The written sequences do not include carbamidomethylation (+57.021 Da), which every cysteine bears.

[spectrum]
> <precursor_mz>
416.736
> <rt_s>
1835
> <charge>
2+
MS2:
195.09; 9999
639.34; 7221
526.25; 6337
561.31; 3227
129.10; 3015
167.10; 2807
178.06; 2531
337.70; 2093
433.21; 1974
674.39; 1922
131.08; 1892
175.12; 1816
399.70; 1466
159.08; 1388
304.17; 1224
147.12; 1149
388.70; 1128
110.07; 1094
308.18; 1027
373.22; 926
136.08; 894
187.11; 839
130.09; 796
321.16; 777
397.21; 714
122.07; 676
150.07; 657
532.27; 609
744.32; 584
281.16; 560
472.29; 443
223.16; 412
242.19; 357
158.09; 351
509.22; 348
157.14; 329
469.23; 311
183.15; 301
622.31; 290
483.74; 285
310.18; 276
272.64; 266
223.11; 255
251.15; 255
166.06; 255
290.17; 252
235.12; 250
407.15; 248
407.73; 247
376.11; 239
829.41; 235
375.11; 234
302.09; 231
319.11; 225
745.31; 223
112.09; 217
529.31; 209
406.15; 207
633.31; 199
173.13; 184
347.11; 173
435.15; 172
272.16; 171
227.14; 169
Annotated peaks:
mz,ion
175.12,y1
304.17,y2
433.21,y3
561.31,y4
281.16,y4++
674.39,y5
337.70,y5++
373.22,y6++
159.08,b2
272.16,b3
529.31,b5
158.09,y1-NH3
272.64,y4-NH3++
131.08,a2
407.73,precursor-H2O++
112.09,imm R-NH3
First choice: SALKEER (confidence 99%)
Theoretical neutral mass: 831.4450 Da
Intensity explained: 26%
Backbone bonds with an ion: 6 of 6
Cleavage: one end was not made by the enzyme

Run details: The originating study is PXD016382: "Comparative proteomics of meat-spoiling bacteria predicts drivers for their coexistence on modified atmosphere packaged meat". Sample conditions: material: bacterial cells; medium: meat simulation medium; time: exponential growth phase. The proteins were cleaved with trypsin. The measurements used Q Exactive HF-X as the mass spectrometer and HCD for fragmentation.